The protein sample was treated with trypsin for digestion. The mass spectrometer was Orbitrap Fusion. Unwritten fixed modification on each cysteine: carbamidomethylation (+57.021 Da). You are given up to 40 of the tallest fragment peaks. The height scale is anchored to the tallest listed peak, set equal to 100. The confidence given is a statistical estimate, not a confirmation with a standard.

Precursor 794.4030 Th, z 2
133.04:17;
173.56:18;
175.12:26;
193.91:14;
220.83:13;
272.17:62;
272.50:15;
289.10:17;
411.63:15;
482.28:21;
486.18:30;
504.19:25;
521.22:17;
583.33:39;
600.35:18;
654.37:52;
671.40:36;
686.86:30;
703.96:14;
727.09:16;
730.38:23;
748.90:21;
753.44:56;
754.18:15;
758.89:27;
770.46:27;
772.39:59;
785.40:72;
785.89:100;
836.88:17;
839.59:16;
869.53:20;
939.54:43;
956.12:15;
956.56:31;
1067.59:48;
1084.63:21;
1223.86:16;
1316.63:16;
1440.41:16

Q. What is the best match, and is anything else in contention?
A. AGSCGAQSVVATARPR [0.99]

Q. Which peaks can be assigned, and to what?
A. Imm-C(cam) = 133.04 | y1 = 175.12 | y2 = 272.17 | internal CGA = 289.10 | y4-NH3 = 482.28 | b6-H2O = 486.18 | b6 = 504.19 | y5-NH3 = 583.33 | y5 = 600.35 | y6-NH3 = 654.37 | y6 = 671.40 | y13++ = 686.86 | y14++ = 730.38 | y7-NH3 = 753.44 | y15++ = 758.89 | y7 = 770.46 | p-H2O++ = 785.40 | p-NH3++ = 785.89 | y8 = 869.53 | y9-NH3 = 939.54 | y9 = 956.56 | y10-NH3 = 1067.59 | y10 = 1084.63 | b14 = 1316.63

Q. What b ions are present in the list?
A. b6 and b14.

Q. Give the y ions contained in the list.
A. y1, y2, y5, y6, y7, y8, y9, y10, y13, y14 and y15.